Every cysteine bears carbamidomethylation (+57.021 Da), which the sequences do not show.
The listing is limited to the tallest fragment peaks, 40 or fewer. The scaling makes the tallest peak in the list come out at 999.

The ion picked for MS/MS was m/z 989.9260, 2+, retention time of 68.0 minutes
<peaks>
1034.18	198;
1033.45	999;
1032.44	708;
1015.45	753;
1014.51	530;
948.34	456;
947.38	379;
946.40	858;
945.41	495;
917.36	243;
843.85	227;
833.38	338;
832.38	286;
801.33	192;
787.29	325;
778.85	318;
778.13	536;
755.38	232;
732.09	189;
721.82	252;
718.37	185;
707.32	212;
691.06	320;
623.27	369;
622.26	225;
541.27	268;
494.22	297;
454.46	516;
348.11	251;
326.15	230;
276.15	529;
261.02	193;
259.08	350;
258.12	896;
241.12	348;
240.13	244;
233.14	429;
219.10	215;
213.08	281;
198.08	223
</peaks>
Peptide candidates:
  IFCCHGGLSPDLQSMEQ, probability 0.99
Modified residues: only the fixed ones | Monoisotopic mass: 1977.8383 Da | Cleavages seen: 7 of 16 | Measured neutral mass: 1977.837 Da
Peaks accounted for: b9+ 1032.44 | y2+ 276.15 | b8+ 945.41 | a2+ 233.14 | y8+ 947.38 | y4+ 494.22 | b7+ 832.38 | b16++ or a8+ 917.36 | y5+ 622.26 | b5+ 718.37

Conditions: Species of origin: Mus musculus. Sample details: material: oncogene-expressing (E1A, HRas G12V) mouse embryonic fibroblasts; genotype: control shRNA (Renilla); medium: DMEM with 10% FBS. The proteins were cleaved with trypsin. These are HCD spectra acquired on Orbitrap Eclipse. Expect fragment mass errors of up to 0.5 m/z.